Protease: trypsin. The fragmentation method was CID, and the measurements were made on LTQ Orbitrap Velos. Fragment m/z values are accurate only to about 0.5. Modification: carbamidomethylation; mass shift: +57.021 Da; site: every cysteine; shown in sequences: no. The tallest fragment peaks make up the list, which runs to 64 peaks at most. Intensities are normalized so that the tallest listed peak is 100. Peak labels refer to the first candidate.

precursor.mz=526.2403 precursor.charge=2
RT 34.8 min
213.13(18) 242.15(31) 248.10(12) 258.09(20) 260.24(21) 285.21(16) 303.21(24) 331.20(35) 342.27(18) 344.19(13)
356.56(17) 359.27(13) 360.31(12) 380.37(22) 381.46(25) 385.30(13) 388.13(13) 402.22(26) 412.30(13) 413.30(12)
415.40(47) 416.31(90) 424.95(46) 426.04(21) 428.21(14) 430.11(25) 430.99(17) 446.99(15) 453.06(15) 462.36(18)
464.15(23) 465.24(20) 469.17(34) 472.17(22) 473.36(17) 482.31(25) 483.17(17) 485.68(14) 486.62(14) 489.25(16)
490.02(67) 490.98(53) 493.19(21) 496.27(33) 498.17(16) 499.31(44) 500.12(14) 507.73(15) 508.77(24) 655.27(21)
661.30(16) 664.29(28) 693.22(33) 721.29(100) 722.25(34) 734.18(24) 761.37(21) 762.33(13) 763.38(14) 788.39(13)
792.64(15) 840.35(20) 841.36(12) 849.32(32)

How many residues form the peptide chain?
Length: 10 residues.

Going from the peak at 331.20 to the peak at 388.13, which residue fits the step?
A difference of 56.93 is observed; it matches glycine (G), residue mass 57.02.

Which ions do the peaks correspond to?
303.21 (y2 +QR) | 402.22 (y3 +V) | 664.29 (y5 +FD) | 721.29 (y6 +G) | 849.32 (y8 +GA) | 469.17 (y9++ +S) | 331.20 (b4) | 388.13 (b5 +G) | 722.25 (y6 isotope)

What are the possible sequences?
DSGAGFDVQR
Match confidence: secure
Competing matches: n/a

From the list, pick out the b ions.
b4 and b5.

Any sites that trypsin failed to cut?
Missed sites: 0.